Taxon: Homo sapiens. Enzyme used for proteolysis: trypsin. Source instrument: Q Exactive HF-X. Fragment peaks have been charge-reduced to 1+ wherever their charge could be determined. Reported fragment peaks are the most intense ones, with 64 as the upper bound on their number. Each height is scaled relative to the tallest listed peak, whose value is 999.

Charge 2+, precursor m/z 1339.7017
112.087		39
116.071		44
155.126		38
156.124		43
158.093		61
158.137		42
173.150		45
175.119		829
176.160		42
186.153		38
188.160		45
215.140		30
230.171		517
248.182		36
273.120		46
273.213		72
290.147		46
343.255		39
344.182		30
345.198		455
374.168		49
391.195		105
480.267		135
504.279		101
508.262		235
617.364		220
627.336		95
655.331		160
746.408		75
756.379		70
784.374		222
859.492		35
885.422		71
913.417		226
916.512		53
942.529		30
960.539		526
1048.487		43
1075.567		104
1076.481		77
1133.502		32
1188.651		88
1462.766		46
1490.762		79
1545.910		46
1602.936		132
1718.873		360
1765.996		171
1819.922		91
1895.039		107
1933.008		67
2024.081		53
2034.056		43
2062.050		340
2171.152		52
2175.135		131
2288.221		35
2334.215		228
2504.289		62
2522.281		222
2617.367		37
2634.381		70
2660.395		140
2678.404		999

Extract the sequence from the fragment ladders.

Since the precursor at m/z 1339.7017 has charge 2+, its neutral mass is 2677.389 Da.

Stepping through the y ions from the C-terminus, beginning from water plus a proton (19.018):
y1 175.119: +156.101 = R
y2 290.147: +115.028 = D
y3 391.195: +101.048 = T
y4 504.279: +113.084 = L/I
y5 617.364: +113.085 = L/I
y6 746.408: +129.044 = E
y7 859.492: +113.084 = L/I
y8 960.539: +101.047 = T
y9 1075.567: +115.028 = D
y10 1188.651: +113.084 = L/I
y11 1545.910: +357.259 = K(+229.16)
y12 1602.936: +57.026 = G
y13 1765.996: +163.060 = Y
y14 1895.039: +129.043 = E
y15 2024.081: +129.042 = E
y16 2171.152: +147.071 = F
y17 2334.215: +163.063 = Y
Subtracting the last y ion from MH+: 344.18 = D with the terminal +229.16

b series, reading in from the N-terminus, initial value a proton (1.007):
b1 345.198: +344.191 = D with the terminal +229.16
b2 508.262: +163.064 = Y
b3 655.331: +147.069 = F
b4 784.374: +129.043 = E
b5 913.417: +129.043 = E
b6 1076.481: +163.064 = Y
b7 1133.502: +57.021 = G
b8 1490.762: +357.260 = K(+229.16)
b10 1718.873: +228.111 = a gap consistent with D + L/I, or E + V, or M + P
b11 1819.922: +101.049 = T
b12 1933.008: +113.086 = L/I
b13 2062.050: +129.042 = E
b14 2175.135: +113.085 = L/I
b15 2288.221: +113.086 = L/I
b17 2504.289: +216.068 = a gap consistent with D + T, or E + S
From the final b ion to the full peptide (MH+, water subtracted): 156.10 = R

Match: [+229.1629]-DYFEEYGK[+229.1629]IDTIEIITDR, calculated mass 2677.389 Da. The mass differences alone cannot distinguish L from I.

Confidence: almost certain
Explained peaks: 175.119 [y1] | 290.147 [y2] | 391.195 [y3] | 504.279 [y4] | 617.364 [y5] | 746.408 [y6] | 859.492 [y7] | 960.539 [y8] | 1075.567 [y9] | 1188.651 [y10] | 1545.910 [y11] | 1602.936 [y12] | 1765.996 [y13] | 1895.039 [y14] | 2024.081 [y15] | 2171.152 [y16] | 2334.215 [y17] | 345.198 [b1] | 508.262 [b2] | 655.331 [b3] | 784.374 [b4] | 913.417 [b5] | 1076.481 [b6] | 1133.502 [b7] | 1490.762 [b8] | 1718.873 [b10] | 1819.922 [b11] | 1933.008 [b12] | 2062.050 [b13] | 2175.135 [b14] | 2288.221 [b15] | 2504.289 [b17] | 158.093 [y1-NH3] | 273.120 [y2-NH3] | 374.168 [y3-NH3] | 942.529 [y8-H2O] | 480.267 [a2] | 627.336 [a3] | 756.379 [a4] | 885.422 [a5] | 1048.487 [a6] | 1462.766 [a8] | 2034.056 [a13] | 2678.404 [p] | 215.140 [TI internal] | 344.182 [TIE internal] | 112.087 [R-NH3 immonium] | 230.171 [cleaved tag]